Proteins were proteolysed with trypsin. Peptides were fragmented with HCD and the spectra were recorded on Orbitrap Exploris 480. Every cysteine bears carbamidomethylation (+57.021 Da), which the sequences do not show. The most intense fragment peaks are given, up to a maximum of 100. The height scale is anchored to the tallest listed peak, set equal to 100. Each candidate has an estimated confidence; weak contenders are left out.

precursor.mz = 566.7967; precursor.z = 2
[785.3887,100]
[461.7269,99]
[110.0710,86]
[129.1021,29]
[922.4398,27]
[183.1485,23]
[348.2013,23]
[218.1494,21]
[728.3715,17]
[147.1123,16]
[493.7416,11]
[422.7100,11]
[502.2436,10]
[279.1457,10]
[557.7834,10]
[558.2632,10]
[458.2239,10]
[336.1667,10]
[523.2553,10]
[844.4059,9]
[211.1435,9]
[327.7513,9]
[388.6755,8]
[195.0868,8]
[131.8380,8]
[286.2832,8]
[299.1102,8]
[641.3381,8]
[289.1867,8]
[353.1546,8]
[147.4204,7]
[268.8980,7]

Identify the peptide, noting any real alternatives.
PLHGSASGHAAK
Probability: 99%

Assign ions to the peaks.
immonium H: 110.0710
y1-H2O: 129.1021
y1: 147.1123
a2: 183.1485
internal HG: 195.0868
b2: 211.1435
y2: 218.1494
y3: 289.1867
b3: 348.2013
internal HGSA: 353.1546
b9^2: 422.7100
b10^2: 458.2239
y10^2: 461.7269
b11^2: 493.7416
prec-H2O^2: 557.7834
y7: 641.3381
y8: 728.3715
y9: 785.3887
b9: 844.4059
y10: 922.4398

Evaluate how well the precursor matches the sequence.
m/z (calc) = 566.7965; error = +0.3 ppm.

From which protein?
DUF4432 family protein (RL3341, Q1MDZ9, Rhizobium johnstonii), residues 78 to 89 (not unique: other genes encoding it, 15).

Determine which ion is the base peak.
m/z 785.3887 is assigned as y9, that is, the last 9 residues (GSASGHAAK), charge 1+.